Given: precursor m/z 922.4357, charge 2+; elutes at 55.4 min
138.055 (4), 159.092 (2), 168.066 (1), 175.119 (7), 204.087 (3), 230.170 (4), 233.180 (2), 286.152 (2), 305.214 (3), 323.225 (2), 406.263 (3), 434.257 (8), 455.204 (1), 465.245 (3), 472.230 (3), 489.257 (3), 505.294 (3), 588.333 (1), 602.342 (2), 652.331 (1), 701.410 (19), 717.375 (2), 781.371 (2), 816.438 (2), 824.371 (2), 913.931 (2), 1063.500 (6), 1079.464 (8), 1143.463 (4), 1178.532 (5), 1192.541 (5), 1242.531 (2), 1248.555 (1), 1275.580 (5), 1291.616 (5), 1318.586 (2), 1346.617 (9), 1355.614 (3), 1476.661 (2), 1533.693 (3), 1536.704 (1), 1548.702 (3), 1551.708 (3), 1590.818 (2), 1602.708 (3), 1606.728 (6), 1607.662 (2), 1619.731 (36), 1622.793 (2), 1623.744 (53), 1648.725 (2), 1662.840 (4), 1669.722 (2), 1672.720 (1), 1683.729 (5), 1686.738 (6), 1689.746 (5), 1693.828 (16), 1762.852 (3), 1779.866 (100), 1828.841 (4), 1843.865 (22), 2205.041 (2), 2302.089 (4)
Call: (tmtpro)-EAM(ox)EC(cam)SDVIWQR - firm, 99%
Modifications: a TMTpro tag on the N-terminus, oxidation on M3 and carbamidomethylation on C5
Theoretical neutral mass: 1842.8565 Da
Precursor error: +0.2 ppm
Intensity explained: 32%
From protein: LanC like glutathione S-transferase 2 (Lancl2, A0ABK0LJ32)
Location: 410-421
Neutral mass: 1842.857 Da
Peak labels:
- imm. W, 159.09
- y1, 175.12
- y2-NH3, 286.15
- whole tag, 305.21
- a1, 406.26
- b1, 434.26
- y3-NH3, 472.23
- y3, 489.26
- b2, 505.29
- b3-CH4SO, 588.33
- y4, 602.34
- b3, 652.33
- y5, 701.41
- b4-CH4SO, 717.38
- b4, 781.37
- y6, 816.44
- precursor-NH3++, 913.93
- y8, 1063.50
- b7-CH4SO, 1079.46
- b7, 1143.46
- b8-CH4SO, 1178.53
- y9, 1192.54
- b8, 1242.53
- y10-CH4SO, 1275.58
- b9-CH4SO, 1291.62
- y11-CH4SO, 1346.62
- b9, 1355.61
- precursor, 1843.87

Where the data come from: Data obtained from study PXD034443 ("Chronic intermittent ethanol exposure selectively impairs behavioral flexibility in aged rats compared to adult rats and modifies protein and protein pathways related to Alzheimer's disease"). Source organism: Rattus norvegicus. Enzyme used for proteolysis: trypsin. Instrument = Q Exactive HF.